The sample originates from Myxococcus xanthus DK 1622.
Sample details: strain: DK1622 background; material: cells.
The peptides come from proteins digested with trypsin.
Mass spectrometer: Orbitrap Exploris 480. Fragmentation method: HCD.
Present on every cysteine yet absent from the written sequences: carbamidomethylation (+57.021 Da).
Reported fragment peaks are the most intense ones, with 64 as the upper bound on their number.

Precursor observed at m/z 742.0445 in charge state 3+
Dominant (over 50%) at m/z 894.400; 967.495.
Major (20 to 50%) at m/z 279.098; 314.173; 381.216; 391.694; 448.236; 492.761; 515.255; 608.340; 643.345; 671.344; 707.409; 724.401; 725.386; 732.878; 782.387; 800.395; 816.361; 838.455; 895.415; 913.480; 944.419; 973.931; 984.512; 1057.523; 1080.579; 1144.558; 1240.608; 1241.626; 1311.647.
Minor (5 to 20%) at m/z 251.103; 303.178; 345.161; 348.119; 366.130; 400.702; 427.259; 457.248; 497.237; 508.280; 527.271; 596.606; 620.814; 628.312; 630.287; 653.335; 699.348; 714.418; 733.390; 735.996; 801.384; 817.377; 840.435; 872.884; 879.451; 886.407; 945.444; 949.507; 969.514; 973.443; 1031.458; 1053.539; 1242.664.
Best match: AGNKGAEATLACIEMVNLYAK (99%)
Modifications: only the fixed ones; Calculated monoisotopic mass: 2223.1028 Da; Mass error: +4.0 ppm; Bond coverage: 11 of 20; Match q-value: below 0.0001; Observed mass: 2223.112 Da; Residues whose order the peaks leave open: A1-E7, N17-L18, Y19-K21
Peak identities:
y3+ +YAK: 381.216
y5+ +NL: 608.340
y6+ +V: 707.409
y7+ +M: 838.455
y8+ +E: 967.495
y9+ +I: 1080.579
y10+ +C: 1240.608
y10++: 620.814
y11+ +A: 1311.647
b7+: 628.312
b8+ +A: 699.348
b9+ +T: 800.395
b9++: 400.702
b10+ +L: 913.480
b10++: 457.248
b11+ +A: 984.512
b11++: 492.761
b12+ +C: 1144.558
b9-H2O+: 782.387
b9-H2O++: 391.694
b10-H2O++: 448.236
int(LAC): 345.161